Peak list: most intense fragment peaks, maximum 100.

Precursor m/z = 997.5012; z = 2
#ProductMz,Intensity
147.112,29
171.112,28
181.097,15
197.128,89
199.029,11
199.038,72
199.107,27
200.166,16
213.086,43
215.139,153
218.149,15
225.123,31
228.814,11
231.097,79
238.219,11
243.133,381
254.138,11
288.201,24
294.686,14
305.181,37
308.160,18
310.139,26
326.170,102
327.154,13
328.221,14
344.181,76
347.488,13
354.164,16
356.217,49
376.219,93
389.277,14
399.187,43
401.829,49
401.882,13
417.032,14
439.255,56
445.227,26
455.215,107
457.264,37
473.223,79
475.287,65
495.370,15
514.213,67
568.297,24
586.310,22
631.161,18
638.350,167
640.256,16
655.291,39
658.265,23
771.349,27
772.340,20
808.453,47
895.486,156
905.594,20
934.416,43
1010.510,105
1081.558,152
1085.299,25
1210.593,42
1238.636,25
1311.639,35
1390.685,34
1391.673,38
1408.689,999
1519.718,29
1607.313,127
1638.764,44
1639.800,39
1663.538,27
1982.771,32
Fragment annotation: y14 (1408.69), b2 (243.13), y6 (638.35), y9 (895.49), a2 (215.14), y11 (1081.56), y10 (1010.51), internal EIT-H2O (326.17), y4 (376.22), internal TE (231.10), internal EITE (473.22), internal EIT (344.18), internal PTEAD (514.21), y5 (475.29), b4-H2O (439.26), b3 (356.22), y8 (808.45), internal TE-H2O (213.09), internal PTEA (399.19), y12 (1210.59), y14-NH3 (1391.67), y3 (305.18), b4 (457.26), y13 (1311.64), y14-H2O (1390.69), b2-H2O (225.12), b14 (1519.72), y1 (147.11), internal GI (171.11), internal PT (199.11), b5-H2O (568.30), b5 (586.31), y2 (218.15), internal PT-H2O (181.10), a3 (328.22)
Interpretation: LEITEPTEADSGIYVASAK (confidence 99%)
Molecular formula: C87H140N20O33
Theoretical neutral mass: 1992.9892 Da
Precursor mass error: -0.7 ppm
Neutral mass: 1992.988 Da
Order not shown by the fragments: L1-E2, G12-I13

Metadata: Biological source: Schistosoma mansoni. Conditions of this sample: material: esophageal fragment of adult worm; time: adult, 45 days after mouse infection. Digestion enzyme: trypsin. Which instrument? Q Exactive HF.